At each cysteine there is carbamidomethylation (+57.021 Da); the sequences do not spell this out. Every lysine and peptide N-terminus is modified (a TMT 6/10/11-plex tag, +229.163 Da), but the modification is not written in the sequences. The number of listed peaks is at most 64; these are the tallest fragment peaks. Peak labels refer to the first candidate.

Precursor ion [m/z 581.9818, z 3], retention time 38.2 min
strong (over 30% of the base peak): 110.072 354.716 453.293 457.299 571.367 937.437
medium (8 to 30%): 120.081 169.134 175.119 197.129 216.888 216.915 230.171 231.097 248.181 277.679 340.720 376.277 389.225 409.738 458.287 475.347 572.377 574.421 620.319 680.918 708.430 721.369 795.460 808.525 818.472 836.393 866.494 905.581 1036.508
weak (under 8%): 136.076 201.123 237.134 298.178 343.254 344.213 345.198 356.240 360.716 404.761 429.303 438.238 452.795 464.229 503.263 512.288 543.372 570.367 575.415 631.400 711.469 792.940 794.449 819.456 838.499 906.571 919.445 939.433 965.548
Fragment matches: [(110.072, "imm. H"), (571.367, "b_3"), (354.716, "b_4++"), (937.437, "y_9"), (721.369, "y_7"), (230.171, "tag ion"), (175.119, "y_1"), (708.430, "b_4"), (836.393, "y_8"), (620.319, "y_6"), (1036.508, "y_10"), (543.372, "a_3"), (464.229, "y_4"), (512.288, "b_7++"), (237.134, "int. HV"), (345.198, "b_1"), (201.123, "int. VT")]
Best hit: N(+0.98)LLHVTDTGVGMTR (90%)
Molecular formula: C71[13C]4H127N20[15N]O24S; Theoretical neutral mass: 1742.9188 Da; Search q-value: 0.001; Source protein: Endoplasmin (Hsp90b1, Q66HD0); Residues: 143-156

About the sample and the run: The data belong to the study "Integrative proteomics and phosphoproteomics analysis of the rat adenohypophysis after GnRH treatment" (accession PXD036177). The sample material stems from Rattus norvegicus. Experimental condition: material: adenohypophysis; multiplexed conditions: negative control and GnRH (gonadorelin) treated. For digestion, trypsin was used. Acquisition: HCD on Q Exactive HF.